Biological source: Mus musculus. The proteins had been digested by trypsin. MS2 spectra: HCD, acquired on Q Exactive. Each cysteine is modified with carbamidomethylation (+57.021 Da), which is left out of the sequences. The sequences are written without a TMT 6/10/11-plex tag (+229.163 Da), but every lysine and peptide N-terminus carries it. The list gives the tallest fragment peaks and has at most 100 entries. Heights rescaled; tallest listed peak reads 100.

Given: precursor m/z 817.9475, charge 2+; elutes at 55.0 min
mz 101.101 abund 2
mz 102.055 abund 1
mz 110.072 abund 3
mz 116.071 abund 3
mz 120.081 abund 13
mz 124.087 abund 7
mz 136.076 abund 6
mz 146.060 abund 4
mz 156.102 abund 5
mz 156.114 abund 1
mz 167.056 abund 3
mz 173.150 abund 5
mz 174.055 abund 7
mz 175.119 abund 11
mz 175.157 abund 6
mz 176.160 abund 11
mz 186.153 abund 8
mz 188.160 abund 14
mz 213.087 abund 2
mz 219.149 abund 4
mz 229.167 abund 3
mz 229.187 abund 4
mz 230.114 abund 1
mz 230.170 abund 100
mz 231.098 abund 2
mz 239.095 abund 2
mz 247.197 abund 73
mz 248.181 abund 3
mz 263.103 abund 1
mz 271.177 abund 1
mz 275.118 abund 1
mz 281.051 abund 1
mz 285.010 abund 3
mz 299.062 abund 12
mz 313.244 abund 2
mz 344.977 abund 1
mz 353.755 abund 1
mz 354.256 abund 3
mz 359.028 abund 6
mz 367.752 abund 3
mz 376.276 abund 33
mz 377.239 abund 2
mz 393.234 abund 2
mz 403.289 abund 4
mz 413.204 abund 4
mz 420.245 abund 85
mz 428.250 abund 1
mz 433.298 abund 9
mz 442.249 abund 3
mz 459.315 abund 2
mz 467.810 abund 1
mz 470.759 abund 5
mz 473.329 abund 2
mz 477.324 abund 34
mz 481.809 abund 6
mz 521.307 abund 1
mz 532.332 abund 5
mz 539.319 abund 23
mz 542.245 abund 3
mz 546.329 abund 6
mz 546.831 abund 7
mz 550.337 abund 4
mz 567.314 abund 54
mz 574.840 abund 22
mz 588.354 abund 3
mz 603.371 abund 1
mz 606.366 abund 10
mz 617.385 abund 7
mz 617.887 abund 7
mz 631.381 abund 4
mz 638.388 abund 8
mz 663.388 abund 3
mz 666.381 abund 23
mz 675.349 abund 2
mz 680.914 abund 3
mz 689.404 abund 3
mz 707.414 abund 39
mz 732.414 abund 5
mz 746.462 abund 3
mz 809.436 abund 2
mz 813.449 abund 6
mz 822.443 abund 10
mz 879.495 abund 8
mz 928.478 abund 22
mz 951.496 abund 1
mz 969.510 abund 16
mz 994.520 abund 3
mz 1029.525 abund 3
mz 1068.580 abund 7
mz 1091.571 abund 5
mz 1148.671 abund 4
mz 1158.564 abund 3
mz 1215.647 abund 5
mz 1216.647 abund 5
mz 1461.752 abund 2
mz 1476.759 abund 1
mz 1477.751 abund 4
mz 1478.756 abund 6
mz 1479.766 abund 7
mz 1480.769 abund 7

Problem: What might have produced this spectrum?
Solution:
* W[+3.9949]FVFDTETK (prob. 0.90)

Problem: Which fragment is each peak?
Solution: 230.170: tag ion | 420.245: b1+ | 567.314: b2+ | 707.414: y4+ | 477.324: y2+ | 376.276: y1+ | 666.381: b3+ | 539.319: a2+ | 928.478: b5+ | 969.510: y6+ | 120.081: imm(F) | 606.366: y3+ | 822.443: y5+ | 638.388: a3+ | 1068.580: y7+ | 813.449: b4+ | 1216.647: y8+ isotope | 1215.647: y8+ | 1158.564: b7+ | 588.354: y3-H2O+ | 689.404: y4-H2O+ | 1029.525: b6+ | 809.436: p-NH3++ | 459.315: y2-H2O+ | 213.087: TE-H2O internal | 231.098: TE internal | 951.496: y6-H2O+ | 102.055: imm(E) | 263.103: FD internal